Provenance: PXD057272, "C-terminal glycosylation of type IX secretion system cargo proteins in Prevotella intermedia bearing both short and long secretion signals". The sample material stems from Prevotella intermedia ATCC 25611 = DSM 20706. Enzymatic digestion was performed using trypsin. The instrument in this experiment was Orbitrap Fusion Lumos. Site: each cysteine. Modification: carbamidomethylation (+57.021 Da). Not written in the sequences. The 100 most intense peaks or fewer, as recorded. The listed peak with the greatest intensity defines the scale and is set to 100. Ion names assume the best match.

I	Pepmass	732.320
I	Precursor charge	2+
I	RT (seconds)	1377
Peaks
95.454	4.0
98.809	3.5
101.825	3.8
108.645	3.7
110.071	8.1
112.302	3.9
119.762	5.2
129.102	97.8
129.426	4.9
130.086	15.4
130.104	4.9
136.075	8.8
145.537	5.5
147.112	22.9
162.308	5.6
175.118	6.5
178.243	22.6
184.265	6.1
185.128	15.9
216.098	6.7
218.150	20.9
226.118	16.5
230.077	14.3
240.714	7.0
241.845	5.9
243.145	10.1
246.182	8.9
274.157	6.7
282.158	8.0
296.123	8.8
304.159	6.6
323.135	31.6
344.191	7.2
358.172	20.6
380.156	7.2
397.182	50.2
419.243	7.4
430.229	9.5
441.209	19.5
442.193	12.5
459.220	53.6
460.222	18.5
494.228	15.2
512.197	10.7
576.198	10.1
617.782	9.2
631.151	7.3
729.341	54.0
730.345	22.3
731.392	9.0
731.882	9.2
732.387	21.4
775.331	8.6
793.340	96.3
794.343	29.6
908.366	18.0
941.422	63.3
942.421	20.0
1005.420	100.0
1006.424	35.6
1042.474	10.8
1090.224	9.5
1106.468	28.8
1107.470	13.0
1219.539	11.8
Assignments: 147.112 -> y(1) +K; 218.150 -> y(2) +A; 494.228 -> y(4) +M(ox)E; 793.340 -> y(7) +PSD; 908.366 -> y(8) +D; 1005.420 -> y(9) +P; 1106.468 -> y(10) +T; 617.782 -> y(11)++ +K; 230.077 -> b(2) +DN; 358.172 -> b(3) +K; 459.220 -> b(4) +T; 129.102 -> y(1)-H2O; 130.086 -> y(1)-NH3; 430.229 -> y(4)-CH4SO; 729.341 -> y(7)-CH4SO; 775.331 -> y(7)-H2O; 941.422 -> y(9)-CH4SO; 1042.474 -> y(10)-CH4SO; 441.209 -> b(4)-H2O; 442.193 -> b(4)-NH3; 243.145 -> int NK; 344.191 -> int NKT; 512.197 -> int PDPSD; 576.198 -> int PSDM(ox)E; 130.104 -> y(1)-H2O 13C; 460.222 -> b(4) 13C; 730.345 -> y(7)-CH4SO 13C; 794.343 -> y(7) 13C; 942.421 -> y(9)-CH4SO 13C; 1006.424 -> y(9) 13C; 1107.470 -> y(10) 13C
Peptide matches:
1) DNKTPDPSDM(ox)EAK (0.99)
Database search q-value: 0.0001
Observed mass: 1462.625 Da
Residues the ladder does not order: D1-N2, P7-D9, M10-E11